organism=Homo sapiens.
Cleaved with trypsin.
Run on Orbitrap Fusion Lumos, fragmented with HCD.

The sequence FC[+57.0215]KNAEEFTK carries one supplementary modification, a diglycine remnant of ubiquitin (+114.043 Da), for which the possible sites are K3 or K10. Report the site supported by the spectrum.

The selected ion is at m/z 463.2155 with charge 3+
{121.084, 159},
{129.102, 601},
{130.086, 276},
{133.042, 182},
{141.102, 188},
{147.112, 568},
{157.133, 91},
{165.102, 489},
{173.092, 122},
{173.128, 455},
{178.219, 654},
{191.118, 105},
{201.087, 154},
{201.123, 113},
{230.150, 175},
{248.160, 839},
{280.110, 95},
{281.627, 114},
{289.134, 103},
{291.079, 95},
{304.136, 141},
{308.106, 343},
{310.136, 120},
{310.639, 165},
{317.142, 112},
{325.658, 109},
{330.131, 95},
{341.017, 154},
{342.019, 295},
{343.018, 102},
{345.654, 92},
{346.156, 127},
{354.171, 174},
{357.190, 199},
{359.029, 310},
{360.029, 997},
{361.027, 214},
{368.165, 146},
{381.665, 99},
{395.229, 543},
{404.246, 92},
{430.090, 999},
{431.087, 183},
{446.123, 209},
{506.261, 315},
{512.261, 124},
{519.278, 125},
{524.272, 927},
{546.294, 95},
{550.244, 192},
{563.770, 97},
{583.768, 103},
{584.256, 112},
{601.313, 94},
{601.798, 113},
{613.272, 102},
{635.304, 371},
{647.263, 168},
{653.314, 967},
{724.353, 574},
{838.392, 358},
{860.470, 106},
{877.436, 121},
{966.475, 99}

There is a fit between y2 at 248.160, y4 at 524.272 and y5 at 653.314 and K3, and none between y2 at 248.160, y4 at 524.272 and y5 at 653.314 and K10. Site = K3; peptide = FC[+57.0215]K[+114.0429]NAEEFTK.

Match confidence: confident, 99%
Labelled peaks: y1 = 147.112, y2 = 248.160, y3 = 395.229, y4 = 524.272, y5 = 653.314, y6 = 724.353, y7 = 838.392, b2 = 308.106, b3 = 550.244, b5(2+) = 368.165, y1-H2O = 129.102, y1-NH3 = 130.086, y2-H2O = 230.150, y4-H2O = 506.261, y5-H2O = 635.304, b4-NH3 = 647.263, a2 = 280.110, int AE-CO = 173.092, int AE = 201.087, int AEE = 330.131, int K[+114.0429]N = 357.190, imm. C(cam) = 133.042